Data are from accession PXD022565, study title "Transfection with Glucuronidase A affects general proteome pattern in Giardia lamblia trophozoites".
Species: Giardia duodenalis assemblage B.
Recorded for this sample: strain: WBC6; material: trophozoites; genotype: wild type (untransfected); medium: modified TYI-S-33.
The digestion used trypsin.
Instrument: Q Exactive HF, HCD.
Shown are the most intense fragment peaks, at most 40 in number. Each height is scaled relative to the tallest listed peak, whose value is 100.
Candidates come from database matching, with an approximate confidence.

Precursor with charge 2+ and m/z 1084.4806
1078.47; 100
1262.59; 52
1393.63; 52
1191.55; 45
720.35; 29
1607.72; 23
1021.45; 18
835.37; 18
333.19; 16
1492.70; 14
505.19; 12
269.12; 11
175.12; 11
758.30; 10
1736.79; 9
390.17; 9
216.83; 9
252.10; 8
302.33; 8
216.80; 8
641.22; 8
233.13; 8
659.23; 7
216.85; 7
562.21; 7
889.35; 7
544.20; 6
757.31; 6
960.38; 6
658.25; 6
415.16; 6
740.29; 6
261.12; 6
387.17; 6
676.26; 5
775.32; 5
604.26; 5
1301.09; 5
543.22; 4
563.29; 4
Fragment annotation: 175.12 (y_1), 333.19 (y_3), 720.35 (y_6), 835.37 (y_7), 1021.45 (y_8), 1078.47 (y_9), 1191.55 (y_10), 1262.59 (y_11), 1393.63 (y_12), 1492.70 (y_13), 1607.72 (y_14), 269.12 (b_3), 676.26 (b_6), 775.32 (b_7), 252.10 (b_3-NH3), 415.16 (b_4-NH3), 543.22 (b_5-H2O), 544.20 (b_5-NH3), 658.25 (b_6-H2O), 659.23 (b_6-NH3), 757.31 (b_7-H2O), 758.30 (b_7-NH3), 960.38 (b_9-NH3), 233.13 (PY-CO internal), 261.12 (PY internal), 390.17 (PYE internal), 505.19 (PYED internal), 604.26 (PYEDV internal)
Best hit: NGPYEDVMALGWDC[Carbamidomethyl]NISAR - 99%
Modifications: carbamidomethylation on C14
Chemical formula: C92H138N26O31S2
Calculated mass: 2166.9463 Da
Mass error: +0.2 ppm
Measured neutral mass: 2166.947 Da
Residues the ladder does not order: N1-P3, Y4-E5, C14-I16, S17-A18